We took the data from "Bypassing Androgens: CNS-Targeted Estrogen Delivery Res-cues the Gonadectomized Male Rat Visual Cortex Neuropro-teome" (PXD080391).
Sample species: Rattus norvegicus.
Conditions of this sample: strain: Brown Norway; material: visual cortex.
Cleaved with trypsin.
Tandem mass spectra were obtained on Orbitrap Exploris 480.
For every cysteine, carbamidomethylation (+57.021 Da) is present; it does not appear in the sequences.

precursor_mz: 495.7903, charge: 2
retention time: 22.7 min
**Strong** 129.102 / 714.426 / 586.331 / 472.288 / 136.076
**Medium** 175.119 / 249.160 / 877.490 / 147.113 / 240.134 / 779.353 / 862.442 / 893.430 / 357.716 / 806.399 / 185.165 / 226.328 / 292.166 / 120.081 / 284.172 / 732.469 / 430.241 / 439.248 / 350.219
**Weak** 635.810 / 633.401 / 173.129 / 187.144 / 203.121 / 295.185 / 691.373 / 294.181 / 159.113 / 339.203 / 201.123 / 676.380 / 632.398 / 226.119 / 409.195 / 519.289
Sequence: IYKNPSLR
Confidence in the match: high, 99%
Formula: C45H75N13O12
Error: +0.2 ppm
Bonds covered: 5 of 7
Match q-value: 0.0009
Protein: Adenylyl cyclase-associated protein 2 (Cap2, P52481)
Protein positions: 287-294
Species: Rattus norvegicus
Residues the ladder does not order: P5-L7
Matched peaks: imm. Y = 136.08, SL-28 internal = 173.13, y1 = 175.12, SL internal = 201.12, a2 = 249.16, YK internal = 292.17, y6^2 = 357.72, y7-18^2 = 430.24, y7^2 = 439.25, y4 = 472.29, b4 = 519.29, y5 = 586.33, y6 = 714.43, y7 = 877.49